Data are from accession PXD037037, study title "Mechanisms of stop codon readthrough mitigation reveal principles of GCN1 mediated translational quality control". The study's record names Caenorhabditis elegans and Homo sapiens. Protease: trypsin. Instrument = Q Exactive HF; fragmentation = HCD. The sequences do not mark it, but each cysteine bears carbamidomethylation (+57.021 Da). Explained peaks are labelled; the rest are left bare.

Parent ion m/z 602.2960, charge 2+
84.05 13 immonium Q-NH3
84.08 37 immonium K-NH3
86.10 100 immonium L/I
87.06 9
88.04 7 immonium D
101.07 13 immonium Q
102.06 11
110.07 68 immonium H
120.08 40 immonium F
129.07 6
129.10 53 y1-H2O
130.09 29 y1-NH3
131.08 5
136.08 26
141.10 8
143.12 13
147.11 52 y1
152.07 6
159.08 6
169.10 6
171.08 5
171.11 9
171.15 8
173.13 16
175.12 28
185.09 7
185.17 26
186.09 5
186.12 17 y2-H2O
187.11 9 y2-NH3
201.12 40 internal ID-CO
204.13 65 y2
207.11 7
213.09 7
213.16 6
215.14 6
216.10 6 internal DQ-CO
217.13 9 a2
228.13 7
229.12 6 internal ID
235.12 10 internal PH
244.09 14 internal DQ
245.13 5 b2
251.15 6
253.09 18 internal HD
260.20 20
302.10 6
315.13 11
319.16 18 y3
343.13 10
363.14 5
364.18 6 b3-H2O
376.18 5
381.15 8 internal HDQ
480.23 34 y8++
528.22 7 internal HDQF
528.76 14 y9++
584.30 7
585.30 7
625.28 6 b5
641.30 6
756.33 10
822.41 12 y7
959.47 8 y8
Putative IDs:
* FPHDQFIDGK	very high, 99%
Molecular formula: C56H78N14O16; Calculated monoisotopic mass: 1202.5720 Da; Share of listed intensity explained: 69%; Cleavages seen: 7 of 9; From protein: 10-formyltetrahydrofolate dehydrogenase (alh-3, G5ECV9); Residues: 426-435; Species: Caenorhabditis elegans; Measured neutral mass: 1202.577 Da; Stretches of unproven order: D4-Q5, F6-I7